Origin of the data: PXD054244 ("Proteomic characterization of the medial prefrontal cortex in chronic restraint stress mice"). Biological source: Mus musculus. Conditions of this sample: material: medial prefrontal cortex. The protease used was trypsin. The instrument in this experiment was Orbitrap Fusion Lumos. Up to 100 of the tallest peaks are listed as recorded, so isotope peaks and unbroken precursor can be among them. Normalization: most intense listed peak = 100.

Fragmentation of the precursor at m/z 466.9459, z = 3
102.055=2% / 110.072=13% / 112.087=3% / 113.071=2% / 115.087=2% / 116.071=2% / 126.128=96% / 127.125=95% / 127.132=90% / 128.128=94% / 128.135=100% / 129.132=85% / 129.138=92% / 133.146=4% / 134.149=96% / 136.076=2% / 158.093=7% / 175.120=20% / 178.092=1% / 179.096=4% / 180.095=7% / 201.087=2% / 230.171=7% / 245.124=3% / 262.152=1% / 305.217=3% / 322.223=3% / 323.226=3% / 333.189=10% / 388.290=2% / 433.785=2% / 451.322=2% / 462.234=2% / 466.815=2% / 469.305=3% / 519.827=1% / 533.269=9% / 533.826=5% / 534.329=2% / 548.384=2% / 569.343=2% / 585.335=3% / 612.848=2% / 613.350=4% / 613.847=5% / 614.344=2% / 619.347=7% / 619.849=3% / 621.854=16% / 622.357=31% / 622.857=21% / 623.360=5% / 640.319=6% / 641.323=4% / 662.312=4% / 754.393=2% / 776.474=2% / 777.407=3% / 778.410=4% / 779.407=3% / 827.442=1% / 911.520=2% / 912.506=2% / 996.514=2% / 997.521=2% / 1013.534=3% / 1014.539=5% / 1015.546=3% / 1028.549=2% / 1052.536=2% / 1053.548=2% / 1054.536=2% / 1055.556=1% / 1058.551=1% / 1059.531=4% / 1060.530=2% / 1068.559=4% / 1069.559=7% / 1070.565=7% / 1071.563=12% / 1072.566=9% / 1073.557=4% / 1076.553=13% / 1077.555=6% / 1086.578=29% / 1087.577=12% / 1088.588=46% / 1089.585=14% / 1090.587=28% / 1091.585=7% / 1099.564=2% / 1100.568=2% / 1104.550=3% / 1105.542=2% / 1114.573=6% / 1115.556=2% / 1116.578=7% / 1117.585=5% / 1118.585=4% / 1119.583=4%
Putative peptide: (+304.21)-K(+304.21)EAEASR (secure, 99%)
Chemical formula: C47[13C]14H105N13[15N]4O19; Calculated monoisotopic mass: 1397.8124 Da; Precursor error: +2.5 ppm; Share of listed intensity explained: 65%; Bonds covered: 6 of 6; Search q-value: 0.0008; Neutral mass: 1397.816 Da; Order not shown by the fragments: none
Fragment annotation:
m/z 128.135: reporter ion
m/z 134.149: reporter ion
m/z 126.128: reporter ion
m/z 127.125: reporter ion
m/z 128.128: reporter ion
m/z 129.138: reporter ion
m/z 127.132: reporter ion
m/z 129.132: reporter ion
m/z 175.120: y1
m/z 333.189: y3
m/z 533.269: y5
m/z 158.093: y1-17
m/z 533.826: b4(2+)
m/z 133.146: reporter ion
m/z 662.312: y6
m/z 112.087: imm(R-17)
m/z 305.217: whole tag
m/z 469.305: b3(2+)
m/z 245.124: y2-17
m/z 433.785: b2(2+)
m/z 102.055: imm(E)
m/z 462.234: y4
m/z 534.329: b4(2+) M+1
m/z 569.343: b5(2+)
m/z 262.152: y2